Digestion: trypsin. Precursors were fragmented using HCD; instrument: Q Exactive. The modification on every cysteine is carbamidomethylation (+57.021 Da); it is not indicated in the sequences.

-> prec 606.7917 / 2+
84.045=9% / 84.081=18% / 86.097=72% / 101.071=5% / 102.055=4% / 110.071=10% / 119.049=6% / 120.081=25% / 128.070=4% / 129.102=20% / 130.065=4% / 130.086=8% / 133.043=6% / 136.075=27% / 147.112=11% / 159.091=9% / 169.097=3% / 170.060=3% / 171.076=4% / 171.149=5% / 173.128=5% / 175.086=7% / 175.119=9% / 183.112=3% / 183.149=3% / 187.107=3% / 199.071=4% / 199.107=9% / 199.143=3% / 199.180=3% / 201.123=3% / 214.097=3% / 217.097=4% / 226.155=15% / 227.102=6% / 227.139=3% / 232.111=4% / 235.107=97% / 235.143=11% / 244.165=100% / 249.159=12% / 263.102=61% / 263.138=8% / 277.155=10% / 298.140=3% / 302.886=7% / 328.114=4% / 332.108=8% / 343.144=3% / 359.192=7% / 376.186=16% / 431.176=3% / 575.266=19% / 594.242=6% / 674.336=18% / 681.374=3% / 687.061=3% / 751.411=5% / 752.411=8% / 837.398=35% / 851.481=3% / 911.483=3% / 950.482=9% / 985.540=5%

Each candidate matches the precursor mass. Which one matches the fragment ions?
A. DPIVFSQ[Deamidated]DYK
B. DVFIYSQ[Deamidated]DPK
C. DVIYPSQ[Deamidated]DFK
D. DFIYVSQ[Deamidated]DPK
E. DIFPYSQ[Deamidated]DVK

It's D: DFIYVSQ[Deamidated]DPK. Matched b and y fragment ions: 1 for A, 4 for B, 1 for C, 9 for D and 3 for E.

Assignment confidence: confident
Assignments: {"84.081": "imm K-17", "86.097": "imm L/I", "120.081": "imm F", "129.102": "y1-18", "130.086": "y1-17", "136.075": "imm Y", "147.112": "y1", "169.097": "int. VS-18", "187.107": "int. VS", "226.155": "y2-18", "227.139": "y2-17", "235.107": "a2", "235.143": "int. YV-28", "244.165": "y2", "249.159": "int. IY-28", "263.102": "b2", "263.138": "int. YV", "277.155": "int. IY", "332.108": "int. SQ[Deamidated]D", "359.192": "y3", "376.186": "b3", "431.176": "int. VSQ[Deamidated]D", "575.266": "y5", "674.336": "y6", "837.398": "y7", "950.482": "y8"}